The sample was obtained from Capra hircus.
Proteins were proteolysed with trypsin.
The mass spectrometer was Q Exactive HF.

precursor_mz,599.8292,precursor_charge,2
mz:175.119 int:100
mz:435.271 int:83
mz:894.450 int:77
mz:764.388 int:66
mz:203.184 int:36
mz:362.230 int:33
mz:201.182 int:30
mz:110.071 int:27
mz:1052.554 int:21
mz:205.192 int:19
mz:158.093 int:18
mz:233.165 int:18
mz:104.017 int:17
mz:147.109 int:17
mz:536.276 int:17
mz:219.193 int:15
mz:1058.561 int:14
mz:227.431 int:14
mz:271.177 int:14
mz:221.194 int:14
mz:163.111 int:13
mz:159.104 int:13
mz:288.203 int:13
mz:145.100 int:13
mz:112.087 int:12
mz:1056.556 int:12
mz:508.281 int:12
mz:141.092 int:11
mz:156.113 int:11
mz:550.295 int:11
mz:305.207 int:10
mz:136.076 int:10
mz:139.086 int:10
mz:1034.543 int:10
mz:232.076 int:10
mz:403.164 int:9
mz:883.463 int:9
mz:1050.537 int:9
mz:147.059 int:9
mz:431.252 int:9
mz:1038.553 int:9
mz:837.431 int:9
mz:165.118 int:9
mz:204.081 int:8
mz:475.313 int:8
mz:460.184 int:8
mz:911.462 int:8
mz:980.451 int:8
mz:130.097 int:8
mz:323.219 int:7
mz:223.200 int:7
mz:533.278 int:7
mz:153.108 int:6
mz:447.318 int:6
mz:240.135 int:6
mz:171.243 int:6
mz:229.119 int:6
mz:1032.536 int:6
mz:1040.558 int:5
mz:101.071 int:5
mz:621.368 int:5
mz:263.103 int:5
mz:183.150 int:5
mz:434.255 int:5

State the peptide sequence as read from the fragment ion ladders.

A precursor at m/z 599.8292 with charge 2+ means a neutral mass of 1197.644 Da.

y series, reading in from the C-terminus, initial value water plus a proton (19.018):
y1 175.119: +156.101 = R
y2 288.203: +113.084 = L/I
y3 435.271: +147.068 = F
y4 550.295: +115.024 = D
y6 837.431: +287.136 = a gap, perhaps M + R, or T + W
Final y -> MH+: 361.22 = G with the terminal +304.21

b series, read from the N-terminus, beginning at a proton (1.007):
b1 362.230: +361.223 = G with the terminal +304.21
b? 536.276: +174.046 = a gap consistent with S + S
b? 764.388: +228.112 = a gap, perhaps D + L/I, or E + V, or M + P
b? 911.462: +147.074 = F
(MH+ - H2O) less the final b ion: 269.18 = a gap, perhaps L/I + R

Across the two ladders, b 536.276 to the complement of y 550.295: 113.09 = L/I

Reading, N- to C-terminus: (+304.21)-G<174.046>LDFLR (unresolved stretches are given as masses). Mass does not tell L from I, so L stands for either.

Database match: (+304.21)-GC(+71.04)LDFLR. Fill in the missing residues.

174.046 Da is C(+71.04), whose residues add up to 174.046.
The whole peptide comes to 1197.648 Da, against 1197.644 measured.

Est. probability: 0.90
Peak annotations:
ion	m/z
R-NH3 immonium	112.09
y1-NH3+	158.09
y1+	175.12
y2-NH3+	271.18
y2+	288.20
b1+	362.23
internal C(+71.04)LD	403.16
y3+	435.27
a2+	508.28
y4-NH3+	533.28
b2+	536.28
y4+	550.30
a3+	621.37
b4+	764.39
y6+	837.43
a5+	883.46
b5+	911.46